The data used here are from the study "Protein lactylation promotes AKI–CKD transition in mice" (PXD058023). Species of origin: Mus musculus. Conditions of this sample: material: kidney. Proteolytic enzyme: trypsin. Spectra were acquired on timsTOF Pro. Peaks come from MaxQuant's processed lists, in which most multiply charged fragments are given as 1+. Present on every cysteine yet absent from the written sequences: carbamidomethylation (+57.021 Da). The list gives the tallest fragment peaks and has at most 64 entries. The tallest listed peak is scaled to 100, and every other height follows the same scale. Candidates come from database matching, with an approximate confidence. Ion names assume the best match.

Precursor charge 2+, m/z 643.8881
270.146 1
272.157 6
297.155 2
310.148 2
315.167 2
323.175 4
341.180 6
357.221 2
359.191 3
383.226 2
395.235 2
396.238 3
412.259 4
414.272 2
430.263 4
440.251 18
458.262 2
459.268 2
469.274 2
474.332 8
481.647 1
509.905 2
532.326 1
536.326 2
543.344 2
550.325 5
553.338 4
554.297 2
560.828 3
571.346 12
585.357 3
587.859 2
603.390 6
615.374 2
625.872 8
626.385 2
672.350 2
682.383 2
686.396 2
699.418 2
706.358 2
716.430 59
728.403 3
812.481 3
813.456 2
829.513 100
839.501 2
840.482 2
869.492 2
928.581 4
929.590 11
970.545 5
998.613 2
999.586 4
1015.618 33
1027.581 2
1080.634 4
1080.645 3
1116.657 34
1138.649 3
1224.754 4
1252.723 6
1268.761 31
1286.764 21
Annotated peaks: 829.513 (y6) | 716.430 (y5) | 1116.657 (y9) | 1015.618 (y8) | 1286.764 (p) | 440.251 (b5-H2O) | 571.346 (b6) | 474.332 (y3) | 272.157 (b3) | 341.180 (b4-H2O) | 550.325 (y9-NH3++) | 928.581 (y7) | 999.586 (a9) | 430.263 (a5) | 553.338 (b6-H2O) | 585.357 (y4-NH3) | 359.191 (b4) | 812.481 (y6-NH3) | 813.456 (b8) | 458.262 (b5) | 615.374 (y10++) | 699.418 (y5-NH3) | 1027.581 (b9)
Candidate: GLTSVINQK[+86.0368]LK [high]
Precursor mass error: +0.9 ppm | Share of listed intensity explained: 70% | Bond coverage: 8 of 10 | From protein: L-lactate dehydrogenase B chain (Ldhb, P16125) | Neutral mass: 1285.762 Da